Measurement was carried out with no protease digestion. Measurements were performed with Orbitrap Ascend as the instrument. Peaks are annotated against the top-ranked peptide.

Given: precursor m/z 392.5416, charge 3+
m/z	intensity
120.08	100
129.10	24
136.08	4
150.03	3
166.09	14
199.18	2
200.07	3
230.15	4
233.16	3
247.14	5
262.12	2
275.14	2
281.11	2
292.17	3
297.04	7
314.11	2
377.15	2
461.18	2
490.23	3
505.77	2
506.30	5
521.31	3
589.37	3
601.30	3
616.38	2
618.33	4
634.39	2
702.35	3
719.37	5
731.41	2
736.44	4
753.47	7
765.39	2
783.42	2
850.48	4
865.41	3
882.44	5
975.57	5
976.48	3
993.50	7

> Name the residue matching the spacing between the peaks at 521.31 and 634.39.
A difference of 113.08 is observed; it matches leucine or isoleucine (L/I), residue mass 113.08.

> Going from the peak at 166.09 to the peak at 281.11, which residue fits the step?
Gap of 115.02 observed, consistent with residue mass 115.03 for aspartate (D).

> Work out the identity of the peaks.
120.08 [imm(F)], 166.09 [y1], 993.50 [b8-NH3], 230.15 [internal TK], 136.08 [imm(Y)], 292.17 [b2], 490.23 [internal IFND], 521.31 [b4], 616.38 [b5-H2O], 275.14 [b2-NH3], 505.77 [b8++], 634.39 [b5], 377.15 [y3-H2O], 765.39 [y6-H2O], 262.12 [internal FN], 281.11 [y2]

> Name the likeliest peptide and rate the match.
KYTKIFNDF
Confidence: very high

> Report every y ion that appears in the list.
y1 and y2.

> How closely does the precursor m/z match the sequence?
Using the theoretical m/z of 392.5414, one obtains an error of +0.6 ppm.